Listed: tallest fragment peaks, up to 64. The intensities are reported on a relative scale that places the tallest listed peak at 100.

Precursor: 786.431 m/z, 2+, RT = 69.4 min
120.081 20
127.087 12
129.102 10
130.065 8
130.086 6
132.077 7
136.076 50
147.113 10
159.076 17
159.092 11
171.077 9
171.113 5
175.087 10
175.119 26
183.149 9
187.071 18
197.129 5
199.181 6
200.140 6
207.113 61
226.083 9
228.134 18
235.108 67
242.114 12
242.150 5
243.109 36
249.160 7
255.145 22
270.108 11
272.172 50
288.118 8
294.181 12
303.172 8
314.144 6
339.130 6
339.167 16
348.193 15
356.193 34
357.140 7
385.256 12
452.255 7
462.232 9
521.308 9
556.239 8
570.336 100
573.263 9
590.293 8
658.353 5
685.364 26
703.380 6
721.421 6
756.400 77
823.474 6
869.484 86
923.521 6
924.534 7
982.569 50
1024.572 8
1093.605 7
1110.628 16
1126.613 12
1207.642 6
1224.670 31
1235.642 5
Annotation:
175.12 y1 +R
272.17 y2 +P
385.26 y3 +L
570.34 y5 +GQ
685.36 y6 +D
756.40 y7 +A
869.48 y8 +I
982.57 y9 +L
1110.63 y10 +Q
1224.67 y11 +N
235.11 b2 +AY
348.19 b3 +I
462.23 b4 +N
590.29 b5 +Q
703.38 b6 +L
255.15 y2-NH3
1093.61 y10-NH3
1207.64 y11-NH3
573.26 b5-NH3
207.11 a2
159.08 internal AD-CO
187.07 internal AD
200.14 internal IN-CO
228.13 internal IN
242.15 internal QL
243.11 internal NQ
356.19 internal INQ
136.08 imm(Y)
Assignment: AYINQLIADGQLPR (99%)
Calculated monoisotopic mass: 1570.8467 Da; Cleavages seen: 11 of 13; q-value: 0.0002; From protein: Uncharacterized protein (PTSG_02304, F2U1T7); Protein positions: 1389-1402

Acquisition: Digestion: trypsin.